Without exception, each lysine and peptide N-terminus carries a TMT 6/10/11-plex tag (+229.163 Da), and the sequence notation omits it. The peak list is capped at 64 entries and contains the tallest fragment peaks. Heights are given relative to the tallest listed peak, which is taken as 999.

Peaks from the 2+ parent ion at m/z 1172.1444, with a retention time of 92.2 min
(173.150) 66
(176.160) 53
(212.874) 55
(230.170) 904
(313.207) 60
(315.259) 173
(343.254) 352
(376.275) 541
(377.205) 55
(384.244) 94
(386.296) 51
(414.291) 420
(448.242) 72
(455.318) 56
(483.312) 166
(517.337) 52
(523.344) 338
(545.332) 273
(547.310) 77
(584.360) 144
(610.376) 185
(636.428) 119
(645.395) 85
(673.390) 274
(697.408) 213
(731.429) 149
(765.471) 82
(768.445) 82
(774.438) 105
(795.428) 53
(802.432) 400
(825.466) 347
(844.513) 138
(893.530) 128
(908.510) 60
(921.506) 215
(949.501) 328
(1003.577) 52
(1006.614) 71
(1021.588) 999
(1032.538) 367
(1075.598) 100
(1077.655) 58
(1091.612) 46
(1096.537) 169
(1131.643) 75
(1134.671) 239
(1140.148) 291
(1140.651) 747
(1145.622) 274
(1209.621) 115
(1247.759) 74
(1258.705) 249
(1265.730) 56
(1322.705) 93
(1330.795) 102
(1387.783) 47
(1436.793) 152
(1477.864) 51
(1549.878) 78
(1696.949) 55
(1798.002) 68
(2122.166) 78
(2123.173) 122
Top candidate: LAMQEFM(ox)ILPVGASSFK (confidence 99%)
Chemical formula: C102[13C]8H177N21[15N]2O28S2
Calculated monoisotopic mass: 2342.2784 Da
Precursor mass error: -1.8 ppm
Matched intensity: 78%
Measured neutral mass: 2342.274 Da
Order not shown by the fragments: P10-V11
Peak labels:
230.170  whole tag
315.259  a1
343.254  b1
376.275  y1
386.296  a2
414.291  b2
517.337  a3
523.344  y2
545.332  b3
610.376  y3
645.395  a4
673.390  b4
697.408  y4
768.445  y5
774.438  a5
802.432  b5
825.466  y6
921.506  a6
949.501  b6
1003.577  y8-H2O
1021.588  y8
1032.538  b7-CH4SO
1096.537  b7
1134.671  y9
1140.148  precursor-CH4SO 2+
1140.651  precursor-CH4SO 2+ M+1
1145.622  b8-CH4SO
1209.621  b8
1247.759  y10
1258.705  b9-CH4SO
1322.705  b9
1330.795  y11-CH4SO
1477.864  y12-CH4SO

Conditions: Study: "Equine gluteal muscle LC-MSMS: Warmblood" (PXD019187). Sample source (organism): Equus caballus. Recorded for this sample: strain: Warmblood; material: gluteus medius muscle; mixed groups: myofibrillar myopathy and control horses in one TMT10 set; extract: RIPA buffer protein extract, tryptic peptides. Proteins were cut into peptides with trypsin. Mass spectrometer: Q Exactive HF.